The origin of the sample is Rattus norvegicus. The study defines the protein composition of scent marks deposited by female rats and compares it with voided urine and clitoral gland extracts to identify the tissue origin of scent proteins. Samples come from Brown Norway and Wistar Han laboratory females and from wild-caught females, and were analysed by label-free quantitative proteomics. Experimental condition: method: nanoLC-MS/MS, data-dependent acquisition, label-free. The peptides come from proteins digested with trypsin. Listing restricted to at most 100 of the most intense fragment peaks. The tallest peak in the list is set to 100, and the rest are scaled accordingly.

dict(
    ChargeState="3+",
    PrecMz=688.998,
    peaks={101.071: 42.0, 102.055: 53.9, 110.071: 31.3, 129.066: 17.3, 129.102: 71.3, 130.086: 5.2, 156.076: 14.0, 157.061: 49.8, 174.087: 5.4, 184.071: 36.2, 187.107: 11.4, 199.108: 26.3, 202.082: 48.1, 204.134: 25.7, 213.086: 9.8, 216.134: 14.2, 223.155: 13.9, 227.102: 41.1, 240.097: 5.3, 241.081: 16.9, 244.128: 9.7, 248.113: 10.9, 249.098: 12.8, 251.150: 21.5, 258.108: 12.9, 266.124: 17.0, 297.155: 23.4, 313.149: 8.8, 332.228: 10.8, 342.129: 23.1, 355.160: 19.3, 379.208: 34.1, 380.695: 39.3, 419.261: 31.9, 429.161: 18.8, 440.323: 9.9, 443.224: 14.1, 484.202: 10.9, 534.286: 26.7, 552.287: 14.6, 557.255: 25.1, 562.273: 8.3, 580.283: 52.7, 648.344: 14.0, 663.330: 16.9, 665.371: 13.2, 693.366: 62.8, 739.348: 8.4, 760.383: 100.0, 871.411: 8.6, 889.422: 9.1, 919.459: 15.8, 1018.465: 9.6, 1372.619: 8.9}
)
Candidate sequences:
* (+57.02)-GSIQHLPEQEEPEDSKGK (more likely than not, 75%)
* something unlisted (less likely, 25%)
Labelled peaks: y2 = 204.134; y3 = 332.228; y4 = 419.261; y5 = 534.286; y6 = 663.330; y7 = 760.383; y7^2+ = 380.695; y8 = 889.422; y9 = 1018.465; y12 = 1372.619; b2 = 202.082; b4 = 443.224; b5 = 580.283; b6 = 693.366; b8 = 919.459; y1-H2O = 129.102; y1-NH3 = 130.086; y2-NH3 = 187.107; y8-H2O = 871.411; b2-H2O = 184.071; b3-H2O = 297.155; b5-H2O = 562.273; a2 = 174.087; a5 = 552.287; a6 = 665.371; internal-PE-CO = 199.108; internal-SK = 216.134; internal-HL-CO = 223.155; internal-PE = 227.102; internal-EQ-H2O = 240.097; internal-HL = 251.150; internal-EQ = 258.108; internal-QH = 266.124; internal-PED = 342.129; internal-PEQ = 355.160; internal-IQH = 379.208; internal-PEDS = 429.161; internal-PEQE = 484.202; internal-PEDSK = 557.255; Imm-Q = 101.071; Imm-E = 102.055; Imm-H = 110.071